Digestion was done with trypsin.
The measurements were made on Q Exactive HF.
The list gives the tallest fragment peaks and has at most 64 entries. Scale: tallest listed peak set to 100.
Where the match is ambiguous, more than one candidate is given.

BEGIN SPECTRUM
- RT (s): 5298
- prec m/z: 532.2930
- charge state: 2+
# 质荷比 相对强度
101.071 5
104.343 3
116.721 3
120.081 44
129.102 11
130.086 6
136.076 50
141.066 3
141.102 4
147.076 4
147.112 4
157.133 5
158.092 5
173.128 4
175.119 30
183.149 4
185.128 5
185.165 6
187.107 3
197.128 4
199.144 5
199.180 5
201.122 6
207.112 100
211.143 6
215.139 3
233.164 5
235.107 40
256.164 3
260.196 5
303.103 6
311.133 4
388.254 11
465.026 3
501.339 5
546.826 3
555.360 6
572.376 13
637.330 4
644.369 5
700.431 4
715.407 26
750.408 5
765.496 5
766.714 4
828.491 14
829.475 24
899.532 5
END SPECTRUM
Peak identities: 147.112 y1, 260.196 y2, 388.254 y4, 501.339 y5, 572.376 y6, 700.431 y7, 829.475 y8, 235.107 b2, 129.102 y1-H2O, 130.086 y1-NH3, 207.112 a2, 157.133 internal AL-CO, 185.128 internal AL, 101.071 imm(Q), 120.081 imm(F)
Proposed sequence: SFEQALGALK
ID confidence: 99%
Modifications: none
Monoisotopic mass: 1062.5710 Da
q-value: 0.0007
Measured neutral mass: 1062.571 Da
Residues whose order the peaks leave open: S1-F2, G7-A8
Likely interfering peptide: YAIALNLER, charge 2, m/z 531.80; its peaks: 175.119 y1, 644.369 y5, 715.407 y6, 828.491 y7, 899.532 y8